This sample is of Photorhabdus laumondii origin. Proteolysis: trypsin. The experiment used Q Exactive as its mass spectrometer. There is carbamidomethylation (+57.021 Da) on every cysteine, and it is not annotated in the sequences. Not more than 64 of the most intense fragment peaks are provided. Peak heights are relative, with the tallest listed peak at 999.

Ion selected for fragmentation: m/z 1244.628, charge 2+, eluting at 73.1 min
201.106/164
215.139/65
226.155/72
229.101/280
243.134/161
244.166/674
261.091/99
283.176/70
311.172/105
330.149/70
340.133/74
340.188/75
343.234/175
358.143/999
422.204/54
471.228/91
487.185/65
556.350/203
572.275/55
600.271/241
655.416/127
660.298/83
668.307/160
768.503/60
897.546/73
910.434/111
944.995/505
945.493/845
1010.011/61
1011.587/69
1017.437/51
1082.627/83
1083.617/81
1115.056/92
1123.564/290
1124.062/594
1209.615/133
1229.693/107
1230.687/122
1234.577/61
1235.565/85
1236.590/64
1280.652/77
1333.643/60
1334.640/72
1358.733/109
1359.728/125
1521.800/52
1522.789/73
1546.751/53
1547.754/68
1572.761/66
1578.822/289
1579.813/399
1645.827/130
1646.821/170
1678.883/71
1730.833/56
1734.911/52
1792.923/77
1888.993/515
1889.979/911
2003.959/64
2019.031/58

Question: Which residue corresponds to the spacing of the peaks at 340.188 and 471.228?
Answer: A residue mass of 131.040, that of methionine (M), matches the observed gap of 131.040.

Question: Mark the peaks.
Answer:
215.139: a2
226.155: y2-H2O
243.134: b2
244.166: y2
311.172: int. PGGV
340.133: int. EPM-H2O
340.188: b3
343.234: y3
358.143: int. EPM
471.228: b4
487.185: int. EPME
556.350: y6
572.275: a5
600.271: b5
655.416: y7
768.503: y8
897.546: y9
910.434: b9
944.995: y19²⁺
945.493: y19²⁺ isotope
1011.587: y10
1082.627: y11
1083.617: y11 isotope
1115.056: y22-NH3²⁺
1123.564: y22²⁺
1124.062: y22²⁺ isotope
1229.693: y12
1230.687: y12 isotope
1358.733: y13
1359.728: y13 isotope
1521.800: y14
1522.789: y14 isotope
1578.822: y15
1579.813: y15 isotope
1734.911: y17
1888.993: y19
1889.979: y19 isotope

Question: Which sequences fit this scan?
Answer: IEPMEPGGVGYEFANEIVGGVVPK 0.99
Probable co-eluting peptide: ALIEEMASAYEAPQEVIEFYGK (2+, m/z 1244.60): y10 1209.615, y11 1280.652, y13 1572.761, y15 1730.833